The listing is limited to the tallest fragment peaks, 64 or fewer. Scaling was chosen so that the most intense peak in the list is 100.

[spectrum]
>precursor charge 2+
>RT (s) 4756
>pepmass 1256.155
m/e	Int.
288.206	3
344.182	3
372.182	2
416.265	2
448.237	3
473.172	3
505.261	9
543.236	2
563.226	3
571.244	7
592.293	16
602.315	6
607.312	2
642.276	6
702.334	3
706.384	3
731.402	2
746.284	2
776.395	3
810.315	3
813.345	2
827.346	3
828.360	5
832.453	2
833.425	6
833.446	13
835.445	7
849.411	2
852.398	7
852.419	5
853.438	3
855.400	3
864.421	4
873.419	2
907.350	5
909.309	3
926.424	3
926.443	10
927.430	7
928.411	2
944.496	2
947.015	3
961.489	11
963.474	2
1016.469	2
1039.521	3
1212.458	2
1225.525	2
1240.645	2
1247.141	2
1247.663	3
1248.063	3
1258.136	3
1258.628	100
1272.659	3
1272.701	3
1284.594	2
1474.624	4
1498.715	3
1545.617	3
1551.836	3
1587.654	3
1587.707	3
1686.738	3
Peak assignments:
288.206,y2
416.265,y3
832.453,b7
961.489,b8
1247.663,prec-17^2+
Match: FLETELVEPLTPSGTAPNQAQLR
Probability: 60%
Measured neutral mass: 2510.295 Da

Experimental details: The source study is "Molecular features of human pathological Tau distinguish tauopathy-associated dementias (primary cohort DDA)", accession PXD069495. Origin (species): Homo sapiens. Sample conditions: material: cerebral cortex; clinical group: chronic traumatic encephalopathy; extract: sarkosyl-insoluble fraction. The proteins had been digested by trypsin. Instrument of acquisition: timsTOF Pro.